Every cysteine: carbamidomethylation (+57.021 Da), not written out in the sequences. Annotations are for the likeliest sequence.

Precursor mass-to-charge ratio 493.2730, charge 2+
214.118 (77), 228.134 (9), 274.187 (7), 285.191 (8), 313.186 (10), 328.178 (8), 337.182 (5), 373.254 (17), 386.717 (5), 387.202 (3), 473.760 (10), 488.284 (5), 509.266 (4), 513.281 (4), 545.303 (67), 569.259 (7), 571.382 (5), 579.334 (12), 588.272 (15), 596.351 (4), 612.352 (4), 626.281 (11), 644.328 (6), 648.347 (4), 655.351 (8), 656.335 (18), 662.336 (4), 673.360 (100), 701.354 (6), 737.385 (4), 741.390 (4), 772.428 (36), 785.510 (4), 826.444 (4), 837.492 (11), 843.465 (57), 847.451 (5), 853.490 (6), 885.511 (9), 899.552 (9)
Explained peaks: 274.187 y2; 373.254 y3; 488.284 y4; 545.303 y5; 673.360 y6; 337.182 y6^2; 772.428 y7; 386.717 y7^2; 843.465 y8; 214.118 b2; 313.186 b3; 655.351 y6-H2O; 656.335 y6-NH3; 328.178 y6-H2O^2; 826.444 y8-NH3; 285.191 a3; 228.134 internal-VQ
Putative IDs: {"[Carbamyl]-VAVQGDVVR": 0.99}
Elemental formula: C41H72N14O14
Mass error: -3.8 ppm
Share of listed intensity explained: 75%
Protein: Bifunctional glutamate/proline--tRNA ligase (EPRS1, P07814)
Location: 757-765
Species: Homo sapiens
Stretches of unproven order: V8-R9

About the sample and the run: The sample was sourced from Homo sapiens. The peptides come from proteins digested with trypsin. Fragmentation mode: HCD.